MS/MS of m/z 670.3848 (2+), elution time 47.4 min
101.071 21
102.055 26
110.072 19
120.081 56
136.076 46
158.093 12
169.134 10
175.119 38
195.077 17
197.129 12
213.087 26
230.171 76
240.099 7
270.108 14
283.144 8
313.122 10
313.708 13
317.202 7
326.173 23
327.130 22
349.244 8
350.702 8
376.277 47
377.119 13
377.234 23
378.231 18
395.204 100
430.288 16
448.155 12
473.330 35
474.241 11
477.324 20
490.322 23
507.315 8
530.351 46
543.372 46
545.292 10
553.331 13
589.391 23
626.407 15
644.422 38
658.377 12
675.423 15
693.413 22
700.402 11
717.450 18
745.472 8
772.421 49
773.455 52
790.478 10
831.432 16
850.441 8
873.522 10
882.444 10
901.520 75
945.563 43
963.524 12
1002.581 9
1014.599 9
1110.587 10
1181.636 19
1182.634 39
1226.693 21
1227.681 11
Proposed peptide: [TMT6plex]-FLVQLDGYR (secure, 99%)
Modified residues: a TMT 6/10/11-plex tag on the N-terminus
Molecular formula: C60[13C]4H99N14[15N]O16
Monoisotopic mass: 1338.7499 Da
Precursor mass error: +3.9 ppm
Matched intensity: 33%
Backbone bonds with an ion: 7 of 8
Measured neutral mass: 1338.755 Da
Matched peaks: 395.204 [y3] | 230.171 [whole tag] | 120.081 [imm. F] | 136.076 [imm. Y] | 945.563 [b6] | 175.119 [y1] | 490.322 [b2] | 589.391 [b3] | 101.071 [imm. Q] | 717.450 [b4] | 158.093 [y1-NH3] | 963.524 [y8] | 1002.581 [b7] | 349.244 [a1] | 850.441 [y7]
Likely co-fragmented peptide: [TMT6plex]-WELNPGDGAFYGPK[TMT6plex] (3+, m/z 670.36): 376.277 [y1] | 473.330 [y2] | 530.351 [y3] | 545.292 [b2] | 658.377 [b3] | 693.413 [y4] | 772.421 [b4]

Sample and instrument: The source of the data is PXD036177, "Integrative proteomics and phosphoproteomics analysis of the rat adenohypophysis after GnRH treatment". The sample material stems from Rattus norvegicus. The sample: material: adenohypophysis; multiplexed conditions: negative control and GnRH (gonadorelin) treated. The proteins had been digested by trypsin. Instrument: Q Exactive HF; fragmentation: HCD.